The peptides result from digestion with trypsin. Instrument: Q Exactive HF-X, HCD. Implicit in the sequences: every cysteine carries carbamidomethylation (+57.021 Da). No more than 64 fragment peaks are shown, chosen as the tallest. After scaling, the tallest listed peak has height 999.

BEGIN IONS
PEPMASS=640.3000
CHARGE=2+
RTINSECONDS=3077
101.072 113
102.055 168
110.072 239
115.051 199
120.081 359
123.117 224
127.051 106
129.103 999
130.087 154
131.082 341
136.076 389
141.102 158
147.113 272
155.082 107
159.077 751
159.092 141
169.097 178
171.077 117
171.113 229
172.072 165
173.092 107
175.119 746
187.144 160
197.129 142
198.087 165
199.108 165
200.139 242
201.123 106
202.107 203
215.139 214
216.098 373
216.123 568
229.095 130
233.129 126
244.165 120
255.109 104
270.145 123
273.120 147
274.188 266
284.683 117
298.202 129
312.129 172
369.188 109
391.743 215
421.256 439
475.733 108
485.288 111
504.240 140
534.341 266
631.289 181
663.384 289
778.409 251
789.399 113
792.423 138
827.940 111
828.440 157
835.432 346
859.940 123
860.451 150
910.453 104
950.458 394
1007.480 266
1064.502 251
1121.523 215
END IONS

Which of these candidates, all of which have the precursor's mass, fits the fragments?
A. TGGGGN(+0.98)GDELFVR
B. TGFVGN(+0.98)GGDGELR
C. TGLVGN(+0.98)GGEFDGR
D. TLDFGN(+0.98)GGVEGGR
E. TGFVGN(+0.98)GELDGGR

Candidate A. The matched b and y ions number 16 for A, 3 for B, 3 for C, 2 for D and 3 for E.

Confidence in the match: 99%
Ion assignments: imm E at 102.06; internal-GG at 115.05; imm F at 120.08; a2+ at 131.08; b2+ at 159.08; internal-GGG at 172.07; y1+ at 175.12; b3-H2O+ at 198.09; b3+ at 216.10; internal-GGGG at 229.10; b4-H2O+ at 255.11; b4+ at 273.12; y2+ at 274.19; b5-H2O+ at 312.13; y3+ at 421.26; y8++ at 475.73; y9++ at 504.24; y4+ at 534.34; precursor-H2O++ at 631.29; y5+ at 663.38; y6+ at 778.41; y7+ at 835.43; y8+ at 950.46; y9+ at 1007.48; y10+ at 1064.50; y11+ at 1121.52